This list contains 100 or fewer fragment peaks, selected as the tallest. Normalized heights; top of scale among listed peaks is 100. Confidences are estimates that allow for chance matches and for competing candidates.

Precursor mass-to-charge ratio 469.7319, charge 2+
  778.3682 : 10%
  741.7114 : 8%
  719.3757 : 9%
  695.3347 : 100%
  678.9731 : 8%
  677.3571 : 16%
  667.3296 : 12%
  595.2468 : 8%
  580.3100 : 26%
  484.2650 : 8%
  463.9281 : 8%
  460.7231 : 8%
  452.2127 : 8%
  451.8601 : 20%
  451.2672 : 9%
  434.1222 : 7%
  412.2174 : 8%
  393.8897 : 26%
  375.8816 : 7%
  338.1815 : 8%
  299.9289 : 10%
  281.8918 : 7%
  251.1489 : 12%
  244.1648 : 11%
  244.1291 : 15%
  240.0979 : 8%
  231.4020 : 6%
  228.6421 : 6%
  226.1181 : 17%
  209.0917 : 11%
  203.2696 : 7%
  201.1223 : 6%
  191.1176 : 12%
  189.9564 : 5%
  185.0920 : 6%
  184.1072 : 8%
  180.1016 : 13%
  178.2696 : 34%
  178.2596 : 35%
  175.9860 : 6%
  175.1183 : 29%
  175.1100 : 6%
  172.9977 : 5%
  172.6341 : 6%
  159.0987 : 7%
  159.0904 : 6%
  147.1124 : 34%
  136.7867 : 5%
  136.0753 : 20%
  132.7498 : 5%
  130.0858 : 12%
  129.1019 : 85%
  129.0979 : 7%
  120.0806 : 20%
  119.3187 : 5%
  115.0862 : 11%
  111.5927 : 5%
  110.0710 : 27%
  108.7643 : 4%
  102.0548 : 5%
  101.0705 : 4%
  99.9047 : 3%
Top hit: DKDELYR (confidence 0.99)
Modified residues: none; Monoisotopic mass: 937.4505 Da; Precursor error: -1.3 ppm; Intensity explained: 29%; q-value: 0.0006; Protein match: Chromosome 6 open reading frame 136 (C6orf136, A0A2I3M916)
Peak annotations:
| m/z | ion |
|---|---|
| 102.0548 | E immonium |
| 136.0753 | Y immonium |
| 175.1183 | y1 |
| 226.1181 | b2-H2O |
| 244.1291 | b2 |
| 338.1815 | y2 |
| 412.2174 | y6++ |
| 451.2672 | y3 |
| 460.7231 | precursor-H2O++ |
| 580.3100 | y4 |
| 695.3347 | y5 |

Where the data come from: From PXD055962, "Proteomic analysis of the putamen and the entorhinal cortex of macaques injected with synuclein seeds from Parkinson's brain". Conditions of this sample: organism: Papio (baboon). Digestion was done with trypsin. Setup: Orbitrap Fusion Lumos, HCD.